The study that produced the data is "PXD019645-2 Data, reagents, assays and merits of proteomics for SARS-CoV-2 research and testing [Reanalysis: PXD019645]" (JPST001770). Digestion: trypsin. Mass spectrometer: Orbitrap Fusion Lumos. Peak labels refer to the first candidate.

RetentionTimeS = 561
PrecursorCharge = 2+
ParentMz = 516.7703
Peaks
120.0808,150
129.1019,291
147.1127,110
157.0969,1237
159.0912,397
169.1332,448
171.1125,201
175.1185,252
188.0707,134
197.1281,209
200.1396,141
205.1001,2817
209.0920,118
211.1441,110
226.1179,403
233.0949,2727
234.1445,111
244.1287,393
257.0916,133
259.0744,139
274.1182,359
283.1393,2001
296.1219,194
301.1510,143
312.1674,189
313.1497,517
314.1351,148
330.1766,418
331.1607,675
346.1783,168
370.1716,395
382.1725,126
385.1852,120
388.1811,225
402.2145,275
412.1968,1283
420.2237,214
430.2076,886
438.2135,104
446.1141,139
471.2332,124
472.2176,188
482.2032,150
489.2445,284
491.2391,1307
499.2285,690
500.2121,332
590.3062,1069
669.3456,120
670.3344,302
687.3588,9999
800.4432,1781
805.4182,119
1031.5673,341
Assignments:
m/z 175.12: y1
m/z 491.24: y4
m/z 590.31: y5
m/z 687.36: y6
m/z 800.44: y7
m/z 233.09: b2
m/z 346.18: b3
m/z 670.33: y6-NH3
m/z 205.10: a2
m/z 129.10: internal-VG-CO
m/z 157.10: internal-VG
m/z 169.13: internal-PV-CO
m/z 197.13: internal-PV
m/z 211.14: internal-LP
Best match: TMLPVGC(+57.02)VR (near certain)
PTMs: carbamidomethylation on C7; Calculated monoisotopic mass: 1031.5256 Da; Precursor mass error: +0.4 ppm; Bonds covered: 5 of 8; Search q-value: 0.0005